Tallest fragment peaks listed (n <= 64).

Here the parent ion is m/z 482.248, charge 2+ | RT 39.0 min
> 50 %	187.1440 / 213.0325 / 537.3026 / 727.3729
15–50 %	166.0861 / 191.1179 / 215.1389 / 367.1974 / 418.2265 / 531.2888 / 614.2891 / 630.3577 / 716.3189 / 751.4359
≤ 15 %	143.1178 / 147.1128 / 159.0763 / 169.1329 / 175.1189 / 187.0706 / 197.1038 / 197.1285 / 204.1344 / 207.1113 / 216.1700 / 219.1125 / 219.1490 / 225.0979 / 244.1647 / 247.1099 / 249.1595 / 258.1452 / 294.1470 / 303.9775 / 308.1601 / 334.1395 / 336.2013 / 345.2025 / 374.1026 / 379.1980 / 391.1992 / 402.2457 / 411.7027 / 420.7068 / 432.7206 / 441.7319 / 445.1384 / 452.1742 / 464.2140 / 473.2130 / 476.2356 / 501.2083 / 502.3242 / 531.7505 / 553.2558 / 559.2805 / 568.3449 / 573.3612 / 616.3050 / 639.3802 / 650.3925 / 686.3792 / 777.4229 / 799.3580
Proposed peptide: DAFVEQVR
Confidence: 90%
Mods: none; Formula: C42H66N12O14; Backbone bonds with an ion: 5 of 7; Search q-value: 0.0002; Protein: non-specific serine/threonine protein kinase (WNK1, E1BN63); Residues the ladder does not order: D1-A2, Q6-V7
Interpreted peaks: a2 = 159.08 | y1 = 175.12 | b2 = 187.07 | b3 = 334.14 | y3 = 402.25 | y4 = 531.29 | y5 = 630.36 | y6 = 777.42

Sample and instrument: Organism: Bos taurus. Sample conditions: material: hypothalamic arcuate nucleus. Proteins were proteolysed with trypsin. Spectra were acquired by HCD fragmentation; the instrument was Q Exactive HF.